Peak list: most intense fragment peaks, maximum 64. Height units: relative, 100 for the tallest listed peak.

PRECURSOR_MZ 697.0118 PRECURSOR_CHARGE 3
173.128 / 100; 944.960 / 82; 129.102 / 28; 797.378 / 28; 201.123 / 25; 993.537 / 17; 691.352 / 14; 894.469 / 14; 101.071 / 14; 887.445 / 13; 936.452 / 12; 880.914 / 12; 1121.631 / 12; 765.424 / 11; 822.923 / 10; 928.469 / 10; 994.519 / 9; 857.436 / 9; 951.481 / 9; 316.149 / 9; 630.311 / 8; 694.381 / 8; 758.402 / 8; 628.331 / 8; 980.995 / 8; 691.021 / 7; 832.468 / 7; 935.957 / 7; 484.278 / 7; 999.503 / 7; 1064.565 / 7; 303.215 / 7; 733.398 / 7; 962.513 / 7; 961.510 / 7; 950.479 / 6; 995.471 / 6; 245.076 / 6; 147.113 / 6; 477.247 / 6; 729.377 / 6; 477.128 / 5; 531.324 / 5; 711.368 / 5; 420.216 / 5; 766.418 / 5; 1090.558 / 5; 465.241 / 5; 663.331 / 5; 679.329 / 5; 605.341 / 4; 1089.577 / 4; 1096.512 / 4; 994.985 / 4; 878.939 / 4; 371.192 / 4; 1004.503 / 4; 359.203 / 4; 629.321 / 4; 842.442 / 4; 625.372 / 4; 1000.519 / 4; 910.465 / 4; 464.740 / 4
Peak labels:
147.113 y1 +K
303.215 y2 +R
531.324 y4 +LD
765.424 y6 +AY
894.469 y7 +E
993.537 y8 +V
1121.631 y9 +K
625.372 y10++ +K
758.402 y12++ +CY
822.923 y13++ +E
887.445 y14++ +E
944.960 y15++ +D
630.311 y15+++
663.331 y16+++ +V
201.123 b2 +TV
316.149 b3 +D
129.102 y1-H2O
878.939 y14-NH3++
935.957 y15-H2O++
936.452 y15-NH3++
173.128 a2
245.076 internal-DE
477.128 internal-DEEC
Top candidate: TVDEECYKKVEAYLDRK (99%)
Elemental formula: C91H145N23O31S; Mass error: -3.0 ppm; Cleavages seen: 13 of 16; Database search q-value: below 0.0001; From protein: Uncharacterized protein (Amuc_2112, B2UPP3); Residues: 400-416; Protein's organism: Akkermansia muciniphila; Stretches of unproven order: C6-Y7, A12-Y13, L14-D15
Probable second peptide in the scan: KGDIDVTQAAQEVQKAMQK (3+), giving y4 477.247, y5 605.341, b6 628.331, b7 729.377, y6 733.398, y7 832.468, b8 857.436, b9 928.469, y8 961.510, b10 999.503, y9 1089.577

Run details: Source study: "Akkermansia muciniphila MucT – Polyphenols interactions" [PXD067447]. Taxon: Akkermansia muciniphila ATCC BAA-835. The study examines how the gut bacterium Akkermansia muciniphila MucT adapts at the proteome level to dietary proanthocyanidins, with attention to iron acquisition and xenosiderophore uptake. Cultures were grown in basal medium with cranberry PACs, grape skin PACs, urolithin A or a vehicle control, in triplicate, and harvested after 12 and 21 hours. Experimental condition: strain: MucT (ATCC BAA-835); material: cells; medium: basal medium; treatment: vehicle control; time: 21 h. Proteins were subjected to digestion with trypsin. MS/MS on Orbitrap Exploris 480, fragmentation by HCD.